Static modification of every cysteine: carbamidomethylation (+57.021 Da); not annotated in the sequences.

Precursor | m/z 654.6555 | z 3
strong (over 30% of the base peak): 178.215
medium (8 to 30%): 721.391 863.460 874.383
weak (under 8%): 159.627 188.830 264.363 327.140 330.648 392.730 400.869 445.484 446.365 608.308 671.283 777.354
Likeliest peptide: FEHQEWK(+114.04)AAIEAFNK
Probability correct: 0.90
Also possible: none
Modifications: a diglycine remnant of ubiquitin on K7
Calculated mass: 1960.9432 Da
Explained intensity: 19%
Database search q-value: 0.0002
Protein's organism: Homo sapiens
Annotated peaks: 721.391 (y6) | 863.460 (y8) | 671.283 (b5) | 608.308 (y5) | 327.140 (b5-H2O²⁺)

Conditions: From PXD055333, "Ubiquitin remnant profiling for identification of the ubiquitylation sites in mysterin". Source organism: Homo sapiens. HEK293T lysates trypsin-digested; K-ε-GG ubiquitin remnant peptides enriched (PTMScan kit); EASY-nLC 1200 C18 120-min gradient; Orbitrap Fusion Lumos DDA, HCD 30%. The sample: strain: HEK293T; material: cells; genotype: mysterin RING finger and RZ finger mutant (H4014N/H4509A) overexpression; extract: K-ε-GG ubiquitin remnant peptide enrichment. Enzyme: trypsin. Recorded with HCD fragmentation (instrument: Orbitrap Fusion Lumos).